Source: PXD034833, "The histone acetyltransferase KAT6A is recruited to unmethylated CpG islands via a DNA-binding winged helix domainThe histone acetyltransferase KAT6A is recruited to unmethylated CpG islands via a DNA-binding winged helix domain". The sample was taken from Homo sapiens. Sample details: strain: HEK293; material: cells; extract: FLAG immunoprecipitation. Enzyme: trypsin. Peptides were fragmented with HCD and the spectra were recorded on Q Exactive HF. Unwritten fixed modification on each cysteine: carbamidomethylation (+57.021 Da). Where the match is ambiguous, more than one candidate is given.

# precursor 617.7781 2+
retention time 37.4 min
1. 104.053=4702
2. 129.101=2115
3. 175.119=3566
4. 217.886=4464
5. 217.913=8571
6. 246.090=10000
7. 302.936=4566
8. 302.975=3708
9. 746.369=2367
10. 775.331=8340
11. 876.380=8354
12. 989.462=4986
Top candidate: MNLTGNDQEGR
ID confidence: 90%
Modified residues: none | Elemental formula: C47H79N17O20S | Precursor error: +0.7 ppm | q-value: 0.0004 | Protein's organism: Homo sapiens | Measured neutral mass: 1233.542 Da | Order taken from the database: M1-N2, G5-G10
Peaks accounted for:
104.053 M immonium
175.119 y1
246.090 b2
775.331 y7
876.380 y8
989.462 y9